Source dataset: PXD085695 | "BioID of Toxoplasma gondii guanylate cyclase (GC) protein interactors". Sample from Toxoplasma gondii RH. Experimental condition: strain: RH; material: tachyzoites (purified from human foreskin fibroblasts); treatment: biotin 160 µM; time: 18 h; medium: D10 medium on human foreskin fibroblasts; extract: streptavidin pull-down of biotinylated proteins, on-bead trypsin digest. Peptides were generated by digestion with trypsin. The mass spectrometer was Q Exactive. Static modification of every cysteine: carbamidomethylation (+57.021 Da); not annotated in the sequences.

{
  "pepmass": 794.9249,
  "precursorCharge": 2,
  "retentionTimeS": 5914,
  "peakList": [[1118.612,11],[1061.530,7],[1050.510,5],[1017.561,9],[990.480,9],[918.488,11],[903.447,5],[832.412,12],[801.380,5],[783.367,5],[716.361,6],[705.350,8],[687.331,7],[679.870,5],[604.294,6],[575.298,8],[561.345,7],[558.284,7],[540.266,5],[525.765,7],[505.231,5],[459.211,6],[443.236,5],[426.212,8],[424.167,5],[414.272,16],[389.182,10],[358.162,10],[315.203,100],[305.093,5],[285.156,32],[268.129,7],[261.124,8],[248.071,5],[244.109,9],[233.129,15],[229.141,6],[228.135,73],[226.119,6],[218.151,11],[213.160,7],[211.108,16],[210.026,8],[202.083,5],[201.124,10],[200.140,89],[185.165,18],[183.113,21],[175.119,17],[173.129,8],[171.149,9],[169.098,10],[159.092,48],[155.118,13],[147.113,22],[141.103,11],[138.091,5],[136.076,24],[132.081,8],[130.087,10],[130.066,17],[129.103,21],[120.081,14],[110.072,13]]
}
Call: NLGWTVEEVFVPAK (very strong)
Modified residues: none
Elemental formula: C75H113N17O21
Monoisotopic mass: 1587.8297 Da
Intensity explained: 62%
Bonds covered: 10 of 13
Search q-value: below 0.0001
From protein: Eukaryotic translation initiation factor 3 subunit K (BN1205_072805, A0A125YTI3)
Location: 186-199
Organism: Toxoplasma gondii
Precursor neutral mass: 1587.835 Da
Residues the ladder does not order: N1-L2, E7-V9
Fragment matches: immonium F (120.08); y1-H2O (129.10); y1-NH3 (130.09); internal PA-CO (141.10); y1 (147.11); immonium W (159.09); internal PA (169.10); a2 (200.14); y2-NH3 (201.12); b2-NH3 (211.11); y2 (218.15); b2 (228.14); internal GW (244.11); b3-NH3 (268.13); b3 (285.16); y3 (315.20); internal VEE (358.16); y4 (414.27); internal TVEE (459.21); internal EEVF (505.23); y5 (561.35); b7-NH3 (783.37); y8 (918.49); y9 (1017.56); y10 (1118.61)